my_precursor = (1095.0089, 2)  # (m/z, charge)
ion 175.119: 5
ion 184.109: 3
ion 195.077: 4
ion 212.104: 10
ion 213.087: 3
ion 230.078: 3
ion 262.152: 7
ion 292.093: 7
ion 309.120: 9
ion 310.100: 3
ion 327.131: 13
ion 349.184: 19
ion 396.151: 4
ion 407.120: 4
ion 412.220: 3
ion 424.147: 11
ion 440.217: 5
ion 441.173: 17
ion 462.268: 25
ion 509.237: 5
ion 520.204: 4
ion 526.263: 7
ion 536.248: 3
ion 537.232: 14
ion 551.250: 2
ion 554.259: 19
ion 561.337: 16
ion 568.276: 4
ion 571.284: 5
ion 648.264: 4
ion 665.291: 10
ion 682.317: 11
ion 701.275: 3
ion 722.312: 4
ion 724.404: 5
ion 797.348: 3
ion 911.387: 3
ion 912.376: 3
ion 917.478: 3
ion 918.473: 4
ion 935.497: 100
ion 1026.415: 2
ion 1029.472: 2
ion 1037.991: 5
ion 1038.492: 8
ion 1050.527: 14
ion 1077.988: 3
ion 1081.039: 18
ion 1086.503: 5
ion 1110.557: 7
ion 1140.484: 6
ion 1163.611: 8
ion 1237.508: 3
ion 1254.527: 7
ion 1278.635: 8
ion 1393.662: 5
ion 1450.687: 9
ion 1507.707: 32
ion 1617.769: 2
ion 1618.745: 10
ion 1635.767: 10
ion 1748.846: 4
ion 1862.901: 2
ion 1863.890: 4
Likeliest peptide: NPDNLQGGDDLDPNYVLSSR (99%)
Modified residues: none
Chemical formula: C91H141N27O36
Calculated mass: 2188.0033 Da
Error: -0.0 ppm
Matched intensity: 85%
Species: Homo sapiens
Observed mass: 2188.003 Da
Stretches of unproven order: P13-N14
Assigned peaks:
y1	175.119
a2	184.109
b2-17	195.077
b2	212.104
int(PD)	213.087
int(DN)	230.078
y2	262.152
b3-18	309.120
b3	327.131
y3	349.184
b4-17	424.147
int(PDNL)	440.217
b4	441.173
y4	462.268
a5	526.263
b5-18	536.248
b5-17	537.232
b5	554.259
y5	561.337
int(PDNLQ)	568.276
b6-17	665.291
b6	682.317
b7-17	722.312
y6	724.404
b9	911.387
y8-18	917.478
y8-17	918.473
y8	935.497
b10	1026.415
y19-17^2	1029.472
y19^2	1037.991
y19^2 M+1	1038.492
y9	1050.527
parent-17^2	1086.503
y10	1163.611
b12-17	1237.508
b12	1254.527
y11	1278.635
y12	1393.662
y13	1450.687
y14	1507.707
y15-18	1617.769
y15-17	1618.745
y15	1635.767
y16	1748.846
y17	1862.901
y17 M+1	1863.890

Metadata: The sample was prepared from Homo sapiens. Fragmentation was done with HCD.